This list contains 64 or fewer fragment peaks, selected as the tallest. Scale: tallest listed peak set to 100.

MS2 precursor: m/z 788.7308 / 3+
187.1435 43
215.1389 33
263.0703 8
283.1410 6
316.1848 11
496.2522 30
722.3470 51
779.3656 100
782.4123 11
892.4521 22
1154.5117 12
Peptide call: TLTPGQTVVEALDM[+15.9949]LGPESSFR [90%]
PTMs: oxidation on M14 | Formula: C102H166N26O36S | Calculated mass: 2363.1679 Da | Precursor mass error: +1.1 ppm | Backbone bonds with an ion: 7 of 21 | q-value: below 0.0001
Marked peaks: 496.2522 -> y4, 722.3470 -> y6 +PE, 779.3656 -> y7 +G, 892.4521 -> y8 +L, 1154.5117 -> y10 +DM[+15.9949], 215.1389 -> b2 +TL, 316.1848 -> b3 +T, 187.1435 -> a2, 263.0703 -> internal DM[+15.9949], 283.1410 -> internal PGQ

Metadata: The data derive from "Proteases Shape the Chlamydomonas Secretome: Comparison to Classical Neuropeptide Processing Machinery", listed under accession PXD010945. Organism: Chlamydomonas reinhardtii. Conditions of this sample: material: soluble secretome of mating gametes; extract: SDS-PAGE gel slice, tryptic digest. Peptides were generated by digestion with trypsin. The measurements were made on Orbitrap Fusion.